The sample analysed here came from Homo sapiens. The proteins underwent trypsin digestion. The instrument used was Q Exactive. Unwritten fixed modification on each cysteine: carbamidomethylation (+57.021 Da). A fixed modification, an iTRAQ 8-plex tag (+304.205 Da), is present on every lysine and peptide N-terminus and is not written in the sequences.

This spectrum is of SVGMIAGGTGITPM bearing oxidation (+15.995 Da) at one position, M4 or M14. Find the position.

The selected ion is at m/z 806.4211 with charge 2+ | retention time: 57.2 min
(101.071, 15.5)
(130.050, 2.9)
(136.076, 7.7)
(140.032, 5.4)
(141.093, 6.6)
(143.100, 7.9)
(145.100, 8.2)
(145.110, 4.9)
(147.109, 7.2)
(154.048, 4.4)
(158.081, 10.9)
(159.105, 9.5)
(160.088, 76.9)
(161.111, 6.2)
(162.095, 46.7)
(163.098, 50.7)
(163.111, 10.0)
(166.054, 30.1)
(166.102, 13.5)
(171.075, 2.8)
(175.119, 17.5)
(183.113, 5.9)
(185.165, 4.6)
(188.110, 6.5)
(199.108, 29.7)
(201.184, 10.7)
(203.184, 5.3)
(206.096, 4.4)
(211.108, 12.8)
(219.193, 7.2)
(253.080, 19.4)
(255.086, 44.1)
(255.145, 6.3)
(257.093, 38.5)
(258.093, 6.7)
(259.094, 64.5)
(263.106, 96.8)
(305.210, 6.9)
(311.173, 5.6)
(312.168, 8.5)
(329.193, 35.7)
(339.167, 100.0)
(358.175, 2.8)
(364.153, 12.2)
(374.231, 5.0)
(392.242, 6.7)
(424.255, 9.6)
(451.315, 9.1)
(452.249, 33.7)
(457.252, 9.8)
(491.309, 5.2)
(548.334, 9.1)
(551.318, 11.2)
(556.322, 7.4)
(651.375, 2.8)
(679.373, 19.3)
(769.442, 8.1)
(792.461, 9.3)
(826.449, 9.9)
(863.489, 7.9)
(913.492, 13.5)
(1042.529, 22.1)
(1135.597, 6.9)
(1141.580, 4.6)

The location is M14: SVGMIAGGTGITPM(ox). What is seen for y1 at 166.054, y2 at 263.106 and b4 at 679.373 fits M14 and does not fit M4.

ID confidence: confident
Marked peaks:
| m/z | ion |
|---|---|
| 166.054 | y1 |
| 199.108 | y2-CH4SO |
| 263.106 | y2 |
| 305.210 | cleaved tag |
| 364.153 | y3 |
| 392.242 | b1 |
| 491.309 | b2 |
| 548.334 | b3 |
| 651.375 | a4 |
| 679.373 | b4 |
| 792.461 | b5 |
| 863.489 | b6 |
| 1135.597 | b10 |